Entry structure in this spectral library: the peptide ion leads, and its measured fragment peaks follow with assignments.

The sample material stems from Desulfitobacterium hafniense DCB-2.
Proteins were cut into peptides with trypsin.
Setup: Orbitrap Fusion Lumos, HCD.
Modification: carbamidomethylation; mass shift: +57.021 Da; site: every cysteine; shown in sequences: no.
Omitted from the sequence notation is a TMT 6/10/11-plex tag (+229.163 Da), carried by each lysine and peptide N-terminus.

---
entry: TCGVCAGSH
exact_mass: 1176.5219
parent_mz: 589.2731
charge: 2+
peak_mz: [110.072,116.017,116.071,133.044,146.082,156.078,163.099,166.062,173.151,176.161,178.251,179.094,191.094,195.089,197.104,204.081,207.089,218.061,225.100,229.136,230.172,232.077,235.084,243.110,264.111,265.095,282.122,287.193,289.098,300.132,303.225,310.178,317.130,324.175,331.220,353.159,358.120,358.686,371.170,400.241,463.257,491.252,520.280,531.202,543.267,548.274,580.268,619.348,646.359,647.343,664.370,716.364,779.379,787.402,807.374,850.417,878.411,907.440,935.433,994.470,1004.455,1020.410,1022.465,1040.474]
intensity: [50,1,1,10,2,100,1,1,1,1,5,2,1,1,3,3,2,2,18,2,13,2,2,19,2,3,3,1,2,9,4,5,3,2,8,1,2,4,5,1,3,11,4,4,2,34,2,27,2,38,2,10,17,2,28,8,18,3,26,19,5,2,14,1]
ann: ["imm. H",null,null,"imm. C(cam)",null,"y1",null,null,null,null,null,null,null,null,null,"internal-CA-CO",null,"internal-CG","y2-H2O",null,"whole tag","internal-CA",null,"y2",null,null,"y3-H2O",null,"internal-CAG","y3","a1",null,"internal-CGV",null,"b1","y4-H2O",null,null,"y4",null,"a2","b2","a3","y5",null,"b3","parent-H2O++","a4",null,"b4",null,null,"a5",null,"b5","a6","b6","a7","b7","a8","b8-H2O",null,"b8",null]
Match confidence: 99%

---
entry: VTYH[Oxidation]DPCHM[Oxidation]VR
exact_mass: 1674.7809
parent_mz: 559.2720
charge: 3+
peak_mz: [110.072,115.087,136.077,137.035,158.093,159.101,175.120,178.250,221.105,230.097,230.172,237.125,247.647,252.063,257.162,258.092,274.189,279.646,298.099,301.246,317.127,327.663,329.241,344.260,357.227,376.189,386.263,395.152,408.189,418.175,421.225,422.217,430.289,431.222,477.260,494.286,532.267,533.202,537.938,538.272,565.358,593.353,610.380,614.296,614.797,628.793,637.291,642.788,654.317,670.313,692.342,692.842,718.316,746.407,751.370,789.449,815.369,861.435,866.398,1020.453,1090.524,1118.518,1119.521,1284.565]
intensity: [33,10,20,6,7,6,29,9,6,14,34,10,14,7,4,12,15,5,5,16,4,5,33,5,40,34,4,5,11,4,10,9,36,17,6,66,5,7,21,64,7,16,27,8,9,4,9,8,39,5,4,9,10,18,40,17,7,100,5,4,7,10,11,5]
ann: ["imm. H",null,"imm. Y",null,"y1-NH3",null,"y1",null,null,"internal-PC-CO","whole tag",null,"y4-CH4SO++",null,"y2-NH3","internal-PC","y2","y4++","internal-CH","a1","internal-YH[Oxidation]",null,"b1",null,"y3-CH4SO","y6-CH4SO++",null,"internal-PCH","y6++","internal-TYH[Oxidation]","y3","b5-H2O++","b2","b5++",null,"y4-CH4SO",null,"internal-TYH[Oxidation]D","parent-CH4SO+++",null,"a3","b3",null,null,null,null,null,null,"y5-CH4SO",null,null,null,"y5","b4","y6-CH4SO",null,"y6","b5","y7-CH4SO",null,"a7","b7","b7 13C",null]
Match confidence: 90%

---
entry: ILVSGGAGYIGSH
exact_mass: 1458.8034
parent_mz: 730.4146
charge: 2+
peak_mz: [109.199,110.072,115.441,120.082,136.077,140.190,156.073,156.078,178.253,179.094,209.327,225.100,227.013,230.172,238.264,243.110,250.361,264.110,265.096,282.122,300.132,315.262,316.247,330.815,341.232,343.257,347.524,395.206,413.217,428.346,456.342,537.191,555.411,576.283,642.443,699.465,721.412,756.486,799.525,827.523,884.546,1019.613,1047.610,1157.999,1160.692,1217.715,1276.755,1304.743,1400.006]
intensity: [2,40,2,3,32,2,3,94,42,3,3,19,3,37,3,28,3,4,4,11,29,23,4,3,6,39,4,4,12,5,58,5,41,5,11,10,4,32,7,26,100,36,52,4,13,11,5,5,4]
ann: [null,"imm. H",null,null,"imm. Y",null,null,"y1",null,null,null,"y2-H2O",null,"whole tag",null,"y2",null,null,null,"y3-H2O","y3","a1",null,null,null,"b1",null,"y4-H2O","y4","a2","b2",null,"b3","y5","b4","b5","parent-H2O++","b6","a7","b7","b8","a9","b9",null,"b10","b11","a12","b12",null]
Match confidence: 99%